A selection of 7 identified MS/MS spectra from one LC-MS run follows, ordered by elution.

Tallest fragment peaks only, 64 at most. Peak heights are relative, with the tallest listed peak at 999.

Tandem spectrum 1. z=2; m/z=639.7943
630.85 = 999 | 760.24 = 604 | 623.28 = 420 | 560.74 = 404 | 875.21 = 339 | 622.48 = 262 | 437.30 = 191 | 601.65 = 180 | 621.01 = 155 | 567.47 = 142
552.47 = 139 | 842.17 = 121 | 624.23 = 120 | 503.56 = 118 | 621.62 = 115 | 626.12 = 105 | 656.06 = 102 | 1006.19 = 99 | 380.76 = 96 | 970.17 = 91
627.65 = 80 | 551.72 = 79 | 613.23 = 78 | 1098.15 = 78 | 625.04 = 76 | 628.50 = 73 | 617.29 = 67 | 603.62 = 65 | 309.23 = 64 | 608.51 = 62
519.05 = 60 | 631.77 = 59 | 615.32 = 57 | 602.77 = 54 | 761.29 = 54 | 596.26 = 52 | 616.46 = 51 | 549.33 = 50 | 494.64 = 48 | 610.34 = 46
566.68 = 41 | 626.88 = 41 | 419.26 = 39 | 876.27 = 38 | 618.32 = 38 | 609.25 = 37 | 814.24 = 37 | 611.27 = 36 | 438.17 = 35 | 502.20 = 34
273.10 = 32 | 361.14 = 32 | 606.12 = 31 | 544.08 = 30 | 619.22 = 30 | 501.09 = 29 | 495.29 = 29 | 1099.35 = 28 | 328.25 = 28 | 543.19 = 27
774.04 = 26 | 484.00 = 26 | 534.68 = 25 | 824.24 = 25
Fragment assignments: 273.10 b3; 380.76 y5^2; 501.09 b5-18; 503.56 y7^2; 519.05 b5; 560.74 y8^2; 606.12 y4-17; 623.28 y4; 624.23 y4 iso1; 630.85 p-18^2; 656.06 b6; 760.24 y5; 761.29 y5 iso1; 824.24 b7-18; 842.17 b7; 875.21 y6; 876.27 y6 iso1; 970.17 b8; 1006.19 y7
First choice: SANMDHWQQR[Label:13C(6)] (0.99)
Theoretical neutral mass: 1277.5667 Da
Matched intensity: 55%
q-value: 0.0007
Order not shown by the fragments: S1-A2, Q9-R10

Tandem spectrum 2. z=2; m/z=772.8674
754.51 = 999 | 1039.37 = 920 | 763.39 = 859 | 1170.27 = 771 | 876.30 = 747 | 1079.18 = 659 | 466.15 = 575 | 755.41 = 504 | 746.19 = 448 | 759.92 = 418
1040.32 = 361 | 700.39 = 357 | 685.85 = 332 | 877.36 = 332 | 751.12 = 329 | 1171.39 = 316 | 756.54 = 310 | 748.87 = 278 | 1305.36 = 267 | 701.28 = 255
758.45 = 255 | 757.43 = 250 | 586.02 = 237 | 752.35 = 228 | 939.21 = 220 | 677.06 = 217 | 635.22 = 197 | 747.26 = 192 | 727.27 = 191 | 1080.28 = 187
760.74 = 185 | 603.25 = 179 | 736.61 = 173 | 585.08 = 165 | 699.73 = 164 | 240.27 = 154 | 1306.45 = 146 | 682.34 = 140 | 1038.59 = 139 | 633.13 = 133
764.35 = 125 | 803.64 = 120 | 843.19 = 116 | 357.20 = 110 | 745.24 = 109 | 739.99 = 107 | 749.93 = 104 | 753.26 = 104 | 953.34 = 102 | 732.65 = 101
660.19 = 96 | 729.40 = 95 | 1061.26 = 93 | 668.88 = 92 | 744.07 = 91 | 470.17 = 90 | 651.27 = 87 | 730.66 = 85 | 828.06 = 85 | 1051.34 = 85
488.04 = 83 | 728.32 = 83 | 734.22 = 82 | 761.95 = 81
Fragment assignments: 240.27 y2; 357.20 b4-18; 466.15 y4; 488.04 b5-18; 603.25 y5; 635.22 y10^2; 651.27 b6-18; 685.85 y11^2; 729.40 y12^2; 745.24 y6-18; 763.39 y6; 764.35 y6 iso1; 876.30 y7; 877.36 y7 iso1; 1039.37 y8; 1040.32 y8 iso1; 1061.26 b9-18; 1079.18 b9; 1080.28 b9 iso1; 1170.27 y9; 1171.39 y9 iso1; 1305.36 b11; 1306.45 b11 iso1
First choice: SSTVMYIC[Carbamidomethyl]HPESK[Label:13C(6)] (0.99)
Theoretical neutral mass: 1543.7106 Da
Matched intensity: 48%
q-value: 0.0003
Order not shown by the fragments: P10-E11, S12-K13

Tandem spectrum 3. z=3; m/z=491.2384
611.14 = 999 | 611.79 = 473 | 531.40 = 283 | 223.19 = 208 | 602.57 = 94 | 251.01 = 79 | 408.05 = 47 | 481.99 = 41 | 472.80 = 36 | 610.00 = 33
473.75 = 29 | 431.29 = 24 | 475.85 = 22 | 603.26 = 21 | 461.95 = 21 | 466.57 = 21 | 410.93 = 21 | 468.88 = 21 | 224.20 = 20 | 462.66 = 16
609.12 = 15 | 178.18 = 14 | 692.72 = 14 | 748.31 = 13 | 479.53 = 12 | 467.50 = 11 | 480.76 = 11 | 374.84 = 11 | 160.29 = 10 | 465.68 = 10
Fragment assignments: 223.19 y2-17 or a2; 251.01 b2; 410.93 b3; 431.29 y8^2; 466.57 b8^2; 481.99 b4; 531.40 y10^2; 602.57 y11-18^2 or y11-17^2; 611.14 b5; 611.79 y11^2; 748.31 y7
First choice: SYC[Carbamidomethyl]AEIAHNVSSK[Label:13C(6)] (0.99)
Theoretical neutral mass: 1470.6869 Da
Matched intensity: 86%
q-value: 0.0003
Order not shown by the fragments: S1-Y2, A7-H8, N9-K13

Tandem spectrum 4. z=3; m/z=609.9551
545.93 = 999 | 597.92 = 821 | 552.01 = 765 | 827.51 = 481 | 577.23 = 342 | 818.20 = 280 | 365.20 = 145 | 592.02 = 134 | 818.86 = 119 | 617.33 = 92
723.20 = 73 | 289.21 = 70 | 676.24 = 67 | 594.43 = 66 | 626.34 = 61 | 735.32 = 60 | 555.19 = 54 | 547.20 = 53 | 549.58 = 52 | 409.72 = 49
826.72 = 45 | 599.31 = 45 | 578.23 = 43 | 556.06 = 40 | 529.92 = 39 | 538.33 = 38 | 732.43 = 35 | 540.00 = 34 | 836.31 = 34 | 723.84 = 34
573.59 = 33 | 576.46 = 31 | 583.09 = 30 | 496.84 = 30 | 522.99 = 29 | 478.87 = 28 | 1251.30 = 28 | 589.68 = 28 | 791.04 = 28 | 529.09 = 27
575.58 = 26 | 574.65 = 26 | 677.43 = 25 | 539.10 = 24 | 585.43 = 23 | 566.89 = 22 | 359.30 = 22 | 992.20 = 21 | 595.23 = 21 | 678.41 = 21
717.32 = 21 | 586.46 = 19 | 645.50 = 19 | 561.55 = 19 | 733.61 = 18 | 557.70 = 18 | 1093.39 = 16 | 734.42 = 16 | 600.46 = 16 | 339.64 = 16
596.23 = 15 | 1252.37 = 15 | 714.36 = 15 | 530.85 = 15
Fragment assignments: 289.21 y5^2; 365.20 y3; 496.84 b8^2; 547.20 b9^2; 552.01 y14^3; 577.23 y5; 578.23 y5 iso1; 617.33 b11-18^2; 626.34 b11^2; 717.32 y7-18; 732.43 b13^2; 735.32 y7; 818.20 y14-18^2 or y8-18; 827.51 y14^2; 836.31 y8; 1093.39 b9
First choice: SSPC[Carbamidomethyl]IHYFTGTPDPSR[Label:13C(6)] (0.90)
Theoretical neutral mass: 1826.8353 Da
Matched intensity: 43%
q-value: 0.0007
Order not shown by the fragments: P3-F8, G10-T11, P12-D13, P14-R16

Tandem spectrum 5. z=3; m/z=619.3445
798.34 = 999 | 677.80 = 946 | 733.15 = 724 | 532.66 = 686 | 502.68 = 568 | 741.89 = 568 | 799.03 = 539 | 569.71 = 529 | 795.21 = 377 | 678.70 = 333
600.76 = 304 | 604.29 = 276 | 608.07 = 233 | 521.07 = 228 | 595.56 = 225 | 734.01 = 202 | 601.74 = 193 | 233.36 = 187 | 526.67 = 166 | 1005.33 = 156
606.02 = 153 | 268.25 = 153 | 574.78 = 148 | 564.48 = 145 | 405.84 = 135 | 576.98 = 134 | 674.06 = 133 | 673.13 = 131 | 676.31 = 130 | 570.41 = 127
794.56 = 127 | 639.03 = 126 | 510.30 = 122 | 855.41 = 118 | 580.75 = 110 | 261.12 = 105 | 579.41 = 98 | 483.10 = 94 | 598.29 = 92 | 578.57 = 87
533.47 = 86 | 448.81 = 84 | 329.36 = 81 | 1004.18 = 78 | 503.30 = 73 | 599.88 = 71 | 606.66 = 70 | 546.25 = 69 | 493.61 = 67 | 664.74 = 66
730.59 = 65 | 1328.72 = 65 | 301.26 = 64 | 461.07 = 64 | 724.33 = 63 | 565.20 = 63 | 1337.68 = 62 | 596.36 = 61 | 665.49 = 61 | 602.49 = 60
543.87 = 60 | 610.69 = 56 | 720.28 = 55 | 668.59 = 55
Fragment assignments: 261.12 b2; 268.25 y2; 405.84 y6^2; 502.68 y8^2; 510.30 y4; 532.66 y13^3; 569.71 y9^2; 673.13 y5; 674.06 b11^2; 677.80 y11^2; 730.59 b12^2; 741.89 y12^2; 795.21 b13^2; 798.34 y13^2; 855.41 y14^2; 1328.72 b11-18; 1337.68 y11-17
First choice: FIIQSEK[Label:13C(6)]PPHYLESR[Label:13C(6)] (0.99)
Theoretical neutral mass: 1855.0031 Da
Matched intensity: 46%
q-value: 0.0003
Order not shown by the fragments: S5-E6, S14-R15

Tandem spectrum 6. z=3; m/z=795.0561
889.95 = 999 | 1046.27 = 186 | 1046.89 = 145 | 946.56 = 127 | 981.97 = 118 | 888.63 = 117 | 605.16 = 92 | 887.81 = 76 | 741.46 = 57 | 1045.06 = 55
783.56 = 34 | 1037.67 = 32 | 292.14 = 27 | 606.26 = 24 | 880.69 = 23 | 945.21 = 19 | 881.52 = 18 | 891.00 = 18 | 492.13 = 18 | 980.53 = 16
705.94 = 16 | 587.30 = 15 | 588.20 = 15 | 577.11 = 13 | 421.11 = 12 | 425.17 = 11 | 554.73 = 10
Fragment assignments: 292.14 b2; 421.11 b3; 492.13 b4; 605.16 b5 or y12^2; 741.46 y15^2; 889.95 y18^2; 946.56 y19^2; 981.97 y20^2; 1037.67 y21-18^2; 1046.27 y21^2
First choice: YQEALPTVANSTGPHAASC[Carbamidomethyl]FGAK[Label:13C(6)] (0.90)
Theoretical neutral mass: 2382.1370 Da
Matched intensity: 73%
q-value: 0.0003
Order not shown by the fragments: Y1-Q2, P6-V8, A9-K23

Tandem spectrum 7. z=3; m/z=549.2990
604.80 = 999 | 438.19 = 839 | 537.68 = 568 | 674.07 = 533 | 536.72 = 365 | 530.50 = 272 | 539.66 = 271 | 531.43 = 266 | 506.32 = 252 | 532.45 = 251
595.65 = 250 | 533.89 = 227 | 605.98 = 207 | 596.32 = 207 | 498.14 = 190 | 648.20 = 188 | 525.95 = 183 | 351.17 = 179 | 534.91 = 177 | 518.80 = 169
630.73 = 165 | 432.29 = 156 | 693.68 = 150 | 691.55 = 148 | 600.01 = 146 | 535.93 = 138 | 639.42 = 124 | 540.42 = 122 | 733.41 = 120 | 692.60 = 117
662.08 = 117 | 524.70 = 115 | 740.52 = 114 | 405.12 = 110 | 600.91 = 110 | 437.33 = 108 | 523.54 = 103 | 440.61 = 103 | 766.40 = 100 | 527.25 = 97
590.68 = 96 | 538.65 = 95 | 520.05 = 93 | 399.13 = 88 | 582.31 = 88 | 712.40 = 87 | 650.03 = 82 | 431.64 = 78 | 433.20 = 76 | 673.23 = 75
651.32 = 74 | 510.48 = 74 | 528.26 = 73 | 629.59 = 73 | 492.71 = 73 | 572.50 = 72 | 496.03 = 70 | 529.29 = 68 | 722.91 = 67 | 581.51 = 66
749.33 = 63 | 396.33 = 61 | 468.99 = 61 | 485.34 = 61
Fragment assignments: 351.17 y3; 405.12 b8^2; 438.19 y4; 492.71 y9^2; 604.80 b12^2; 651.32 y6; 733.41 b15^2; 749.33 y7-17; 766.40 y7
First choice: TPLHAAAFADNVSGLR[Label:13C(6)] (0.99)
Theoretical neutral mass: 1644.8679 Da
Matched intensity: 24%
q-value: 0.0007
Order not shown by the fragments: T1-A7, N11-V12, G14-L15

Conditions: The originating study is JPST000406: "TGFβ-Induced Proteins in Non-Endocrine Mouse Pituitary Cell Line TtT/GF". The sample is from Mus musculus. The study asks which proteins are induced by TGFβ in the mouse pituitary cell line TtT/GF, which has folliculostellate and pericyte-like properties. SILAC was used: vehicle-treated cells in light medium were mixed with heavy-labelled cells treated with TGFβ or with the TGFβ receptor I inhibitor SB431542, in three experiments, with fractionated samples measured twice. Conditions of this sample: strain: TtT/GF; material: cultured cells; silac mix: vehicle (light) and SB431542 TGFβ receptor I inhibitor (heavy); fraction: fraction 14. The digesting enzyme was trypsin. The measurements were made on LTQ Orbitrap. Low-resolution MS/MS; allow 0.5 m/z on fragment masses.